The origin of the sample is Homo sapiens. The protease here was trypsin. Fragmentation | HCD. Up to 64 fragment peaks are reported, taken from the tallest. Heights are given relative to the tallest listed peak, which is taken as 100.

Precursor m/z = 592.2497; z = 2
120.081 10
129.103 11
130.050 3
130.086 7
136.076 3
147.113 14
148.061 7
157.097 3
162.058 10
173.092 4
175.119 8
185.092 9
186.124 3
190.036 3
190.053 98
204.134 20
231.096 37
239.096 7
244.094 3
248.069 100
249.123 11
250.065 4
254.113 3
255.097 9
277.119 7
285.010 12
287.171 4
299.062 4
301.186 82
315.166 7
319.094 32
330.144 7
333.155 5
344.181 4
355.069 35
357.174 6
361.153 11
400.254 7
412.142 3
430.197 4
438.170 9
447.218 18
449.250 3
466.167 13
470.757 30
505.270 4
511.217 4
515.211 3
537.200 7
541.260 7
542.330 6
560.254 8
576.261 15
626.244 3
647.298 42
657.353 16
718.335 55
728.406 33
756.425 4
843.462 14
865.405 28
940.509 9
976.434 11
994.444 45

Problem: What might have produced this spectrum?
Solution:
  (ac)-M(ox)EFAAENEGK, probability 0.99

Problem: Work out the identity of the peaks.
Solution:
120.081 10 imm. F
129.103 11 y(1)-H2O
130.050 3 unassigned
130.086 7 y(1)-NH3
136.076 3 unassigned
147.113 14 y(1)
148.061 7 unassigned
157.097 3 unassigned
162.058 10 a(1)
173.092 4 unassigned
175.119 8 unassigned
185.092 9 unassigned
186.124 3 y(2)-H2O
190.036 3 unassigned
190.053 98 b(1)
204.134 20 y(2)
231.096 37 unassigned
239.096 7 unassigned
244.094 3 int(EN)
248.069 100 unassigned
249.123 11 int(EF-CO)
250.065 4 unassigned
254.113 3 unassigned
255.097 9 b(2)-CH4SO
277.119 7 int(EF)
285.010 12 unassigned
287.171 4 unassigned
299.062 4 unassigned
301.186 82 unassigned
315.166 7 y(3)-H2O
319.094 32 b(2)
330.144 7 unassigned
333.155 5 unassigned
344.181 4 unassigned
355.069 35 unassigned
357.174 6 unassigned
361.153 11 unassigned
400.254 7 unassigned
412.142 3 unassigned
430.197 4 y(4)-NH3
438.170 9 a(3)
447.218 18 y(4)
449.250 3 unassigned
466.167 13 b(3)
470.757 30 unassigned
505.270 4 unassigned
511.217 4 unassigned
515.211 3 unassigned
537.200 7 b(4)
541.260 7 unassigned
542.330 6 unassigned
560.254 8 parent-CH4SO^2
576.261 15 y(5)
626.244 3 unassigned
647.298 42 y(6)
657.353 16 unassigned
718.335 55 y(7)
728.406 33 unassigned
756.425 4 unassigned
843.462 14 unassigned
865.405 28 y(8)
940.509 9 unassigned
976.434 11 y(9)-H2O
994.444 45 y(9)

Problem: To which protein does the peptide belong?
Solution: Box C/D snoRNA protein 1 (ZNHIT6, Q9NWK9), residues 1 to 10.